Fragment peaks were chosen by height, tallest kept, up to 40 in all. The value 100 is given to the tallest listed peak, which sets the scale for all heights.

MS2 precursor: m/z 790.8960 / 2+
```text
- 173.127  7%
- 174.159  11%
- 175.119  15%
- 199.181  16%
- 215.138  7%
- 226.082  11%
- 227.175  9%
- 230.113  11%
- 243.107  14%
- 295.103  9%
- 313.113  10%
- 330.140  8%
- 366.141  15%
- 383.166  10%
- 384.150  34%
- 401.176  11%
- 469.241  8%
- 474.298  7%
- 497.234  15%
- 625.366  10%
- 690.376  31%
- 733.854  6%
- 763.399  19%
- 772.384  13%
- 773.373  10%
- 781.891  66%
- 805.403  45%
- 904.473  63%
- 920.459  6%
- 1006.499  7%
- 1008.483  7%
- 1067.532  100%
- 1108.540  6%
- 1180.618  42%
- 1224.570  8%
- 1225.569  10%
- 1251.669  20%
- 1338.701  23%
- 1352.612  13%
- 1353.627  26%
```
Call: QNSALYVDSESLVR, probability 99%
Modifications: none
Molecular formula: C67H109N19O25
Calculated mass: 1579.7842 Da
Explained intensity: 69%
Backbone bonds with an ion: 9 of 13
Neutral mass: 1579.777 Da
Identified fragments: 175.12 y1, 226.08 b2-NH3, 243.11 b2, 313.11 b3-NH3, 330.14 b3, 383.17 b4-H2O, 384.15 b4-NH3, 401.18 b4, 474.30 y4, 497.23 b5-NH3, 690.38 y6, 781.89 precursor-H2O²⁺, 805.40 y7, 904.47 y8, 1067.53 y9, 1180.62 y10, 1251.67 y11, 1338.70 y12

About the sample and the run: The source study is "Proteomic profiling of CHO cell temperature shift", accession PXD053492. The biological material was derived from Cricetulus griseus. Sample details: strain: CHO-K1 (monoclonal antibody producing); material: cells; medium: SFM-II; treatment: temperature shift to 31 °C. The peptides result from digestion with trypsin. Note that the data were acquired on Orbitrap Eclipse with HCD fragmentation.